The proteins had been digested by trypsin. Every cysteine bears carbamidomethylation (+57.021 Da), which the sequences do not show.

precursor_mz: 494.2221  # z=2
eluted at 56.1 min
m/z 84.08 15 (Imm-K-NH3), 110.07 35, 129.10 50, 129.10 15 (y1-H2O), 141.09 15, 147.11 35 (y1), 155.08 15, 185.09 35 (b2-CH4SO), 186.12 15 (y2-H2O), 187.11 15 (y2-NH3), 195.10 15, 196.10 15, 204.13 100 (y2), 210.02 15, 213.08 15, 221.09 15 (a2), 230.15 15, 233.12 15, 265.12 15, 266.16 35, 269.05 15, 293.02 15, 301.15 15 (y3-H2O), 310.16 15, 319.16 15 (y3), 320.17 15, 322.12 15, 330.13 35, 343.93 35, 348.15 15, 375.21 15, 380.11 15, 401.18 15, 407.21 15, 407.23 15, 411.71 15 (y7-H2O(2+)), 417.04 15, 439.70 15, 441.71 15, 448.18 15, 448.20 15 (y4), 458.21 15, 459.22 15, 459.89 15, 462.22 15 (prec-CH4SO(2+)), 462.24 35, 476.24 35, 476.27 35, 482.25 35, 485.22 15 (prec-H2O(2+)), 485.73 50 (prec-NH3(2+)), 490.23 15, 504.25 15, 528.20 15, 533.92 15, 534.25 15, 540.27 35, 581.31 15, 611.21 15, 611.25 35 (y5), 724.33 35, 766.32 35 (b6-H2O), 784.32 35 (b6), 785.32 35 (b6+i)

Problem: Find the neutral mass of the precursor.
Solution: Mass (neutral) 986.430 Da, computed as (m/z − 1.00728) × 2.

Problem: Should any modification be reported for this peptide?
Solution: Yes. The peptide carries the following: oxidation on M1.

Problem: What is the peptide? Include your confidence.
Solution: M(+15.99)TKYEDGK
Certainty: 0.99

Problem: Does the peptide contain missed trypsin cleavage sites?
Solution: n = 1; after K3.

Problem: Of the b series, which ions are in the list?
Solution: b6.

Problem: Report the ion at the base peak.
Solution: The peak at m/z 204.13 comes from y2, that is, the last 2 residues (GK), charge 1+.

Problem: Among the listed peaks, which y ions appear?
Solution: y1, y2, y3, y4 and y5.